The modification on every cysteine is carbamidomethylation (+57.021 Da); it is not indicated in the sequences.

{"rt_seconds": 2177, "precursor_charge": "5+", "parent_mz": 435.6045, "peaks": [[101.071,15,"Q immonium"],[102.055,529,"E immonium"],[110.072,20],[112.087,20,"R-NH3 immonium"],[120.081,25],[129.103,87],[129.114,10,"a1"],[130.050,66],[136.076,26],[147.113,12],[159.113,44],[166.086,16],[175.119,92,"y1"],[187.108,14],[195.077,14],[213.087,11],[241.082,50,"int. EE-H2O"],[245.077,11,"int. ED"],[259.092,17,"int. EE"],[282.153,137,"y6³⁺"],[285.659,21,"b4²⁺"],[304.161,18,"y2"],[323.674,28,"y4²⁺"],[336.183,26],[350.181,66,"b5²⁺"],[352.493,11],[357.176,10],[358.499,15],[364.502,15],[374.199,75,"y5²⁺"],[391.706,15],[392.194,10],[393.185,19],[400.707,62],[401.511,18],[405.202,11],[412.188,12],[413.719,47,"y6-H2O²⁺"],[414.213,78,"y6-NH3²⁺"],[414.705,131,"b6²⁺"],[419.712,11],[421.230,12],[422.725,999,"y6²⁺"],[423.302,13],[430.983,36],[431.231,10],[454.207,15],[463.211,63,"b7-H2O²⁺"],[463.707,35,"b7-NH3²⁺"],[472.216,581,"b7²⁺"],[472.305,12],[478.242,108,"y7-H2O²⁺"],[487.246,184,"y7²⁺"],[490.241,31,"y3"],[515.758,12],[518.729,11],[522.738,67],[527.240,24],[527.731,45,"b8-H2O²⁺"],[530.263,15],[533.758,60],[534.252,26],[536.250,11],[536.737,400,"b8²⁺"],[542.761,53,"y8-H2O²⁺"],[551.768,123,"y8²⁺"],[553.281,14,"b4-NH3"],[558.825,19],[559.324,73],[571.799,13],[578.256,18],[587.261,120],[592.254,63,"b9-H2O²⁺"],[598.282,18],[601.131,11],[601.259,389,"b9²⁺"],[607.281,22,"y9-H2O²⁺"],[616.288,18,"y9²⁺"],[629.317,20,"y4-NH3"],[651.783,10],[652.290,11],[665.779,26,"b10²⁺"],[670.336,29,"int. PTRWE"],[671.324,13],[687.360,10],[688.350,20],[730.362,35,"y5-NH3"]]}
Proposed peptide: RRQEEEDEEEPTRWER, probability 0.99
Share of listed intensity explained: 79%
Bond coverage: 12 of 15
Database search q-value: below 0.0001
Observed mass: 2172.986 Da

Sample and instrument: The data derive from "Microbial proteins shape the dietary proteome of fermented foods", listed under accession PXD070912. Experimental condition: material: tempeh; extract: SDS lysate, S-Trap tryptic peptides. Digestion: trypsin. Instrument used: Orbitrap Exploris 480. Fragmentation used: HCD.